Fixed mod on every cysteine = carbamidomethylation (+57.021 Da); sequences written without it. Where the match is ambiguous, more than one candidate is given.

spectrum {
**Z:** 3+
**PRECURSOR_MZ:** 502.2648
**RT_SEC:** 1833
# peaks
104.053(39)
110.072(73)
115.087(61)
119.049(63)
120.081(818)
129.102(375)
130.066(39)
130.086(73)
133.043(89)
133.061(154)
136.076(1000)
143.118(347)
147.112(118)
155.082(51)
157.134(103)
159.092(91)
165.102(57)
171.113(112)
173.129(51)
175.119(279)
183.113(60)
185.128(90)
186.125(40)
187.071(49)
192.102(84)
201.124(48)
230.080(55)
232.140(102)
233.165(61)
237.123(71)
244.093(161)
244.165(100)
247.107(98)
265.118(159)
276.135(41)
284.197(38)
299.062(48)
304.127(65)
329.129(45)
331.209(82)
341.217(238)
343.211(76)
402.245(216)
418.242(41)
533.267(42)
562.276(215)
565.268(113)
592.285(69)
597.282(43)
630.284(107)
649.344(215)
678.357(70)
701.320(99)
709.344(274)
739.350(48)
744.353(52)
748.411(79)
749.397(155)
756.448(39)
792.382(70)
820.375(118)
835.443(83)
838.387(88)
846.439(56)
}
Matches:
- GILAADESVGTMGKR | 0.90
Modified residues: none; Share of listed intensity explained: 16%; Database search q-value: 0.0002; Species: Elysia crispata; Order not shown by the fragments: G1-I2, A4-E7, G10-K14
Ion assignments: {"104.053": "Imm-M", "143.118": "a2", "171.113": "b2", "175.119": "y1", "284.197": "b3", "343.211": "y3-NH3", "649.344": "y6", "748.411": "y7", "835.443": "y8"}

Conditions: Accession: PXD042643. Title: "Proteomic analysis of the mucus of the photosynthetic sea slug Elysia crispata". Biological source: Elysia crispata. Proteolysis was carried out with trypsin. Acquired on Q Exactive with HCD.